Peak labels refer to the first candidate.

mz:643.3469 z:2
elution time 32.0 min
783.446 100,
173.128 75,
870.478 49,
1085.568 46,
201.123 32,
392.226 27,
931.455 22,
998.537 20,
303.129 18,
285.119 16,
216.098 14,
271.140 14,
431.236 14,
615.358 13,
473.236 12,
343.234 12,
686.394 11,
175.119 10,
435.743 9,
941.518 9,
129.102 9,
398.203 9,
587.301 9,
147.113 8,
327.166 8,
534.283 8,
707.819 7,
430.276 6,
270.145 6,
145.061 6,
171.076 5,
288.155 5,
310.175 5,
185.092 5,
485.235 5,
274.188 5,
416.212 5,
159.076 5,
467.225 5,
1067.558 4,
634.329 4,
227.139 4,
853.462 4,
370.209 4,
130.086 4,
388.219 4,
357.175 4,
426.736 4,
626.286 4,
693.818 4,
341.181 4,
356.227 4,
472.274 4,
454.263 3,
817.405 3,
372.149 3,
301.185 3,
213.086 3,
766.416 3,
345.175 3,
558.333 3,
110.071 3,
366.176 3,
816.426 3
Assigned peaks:
- 175.119: y1
- 274.188: y2
- 430.276: y4
- 558.333: y5
- 615.358: y6
- 686.394: y7
- 783.446: y8
- 392.226: y8++
- 870.478: y9
- 435.743: y9++
- 941.518: y10
- 998.537: y11
- 1085.568: y12
- 201.123: b2
- 288.155: b3
- 345.175: b4
- 416.212: b5
- 356.227: y3-NH3
- 766.416: y8-NH3
- 426.736: y9-H2O++
- 1067.558: y12-H2O
- 534.283: y12-H2O++
- 270.145: b3-H2O
- 327.166: b4-H2O
- 398.203: b5-H2O
- 485.235: b6-H2O
- 173.128: a2
- 388.219: a5
- 145.061: int SG
- 159.076: int AS
- 185.092: int SP
- 216.098: int SGA
- 303.129: int SGAS
Peptide call: SISGASPAGQGVVR
P(correct): 99%
Precursor mass error: +0.5 ppm
Matched intensity: 72%
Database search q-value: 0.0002
Species: Phaffia rhodozyma
Order taken from the database: S1-I2, G11-V12

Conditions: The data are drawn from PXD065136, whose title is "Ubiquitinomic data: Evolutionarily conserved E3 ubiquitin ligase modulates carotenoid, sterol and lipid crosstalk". The sample was obtained from Phaffia rhodozyma. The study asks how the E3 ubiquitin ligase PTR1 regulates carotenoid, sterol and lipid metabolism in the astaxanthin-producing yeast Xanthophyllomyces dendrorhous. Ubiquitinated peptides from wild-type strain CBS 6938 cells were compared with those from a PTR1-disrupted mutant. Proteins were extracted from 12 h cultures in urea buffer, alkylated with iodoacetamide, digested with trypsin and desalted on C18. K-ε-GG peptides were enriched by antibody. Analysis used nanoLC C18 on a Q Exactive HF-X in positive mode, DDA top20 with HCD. Experimental condition: strain: CBS 6938; material: cells; time: 12 h culture; extract: K-ε-GG ubiquitin remnant peptide enrichment. The digest was prepared with trypsin. Data were collected with HCD fragmentation on Q Exactive HF-X.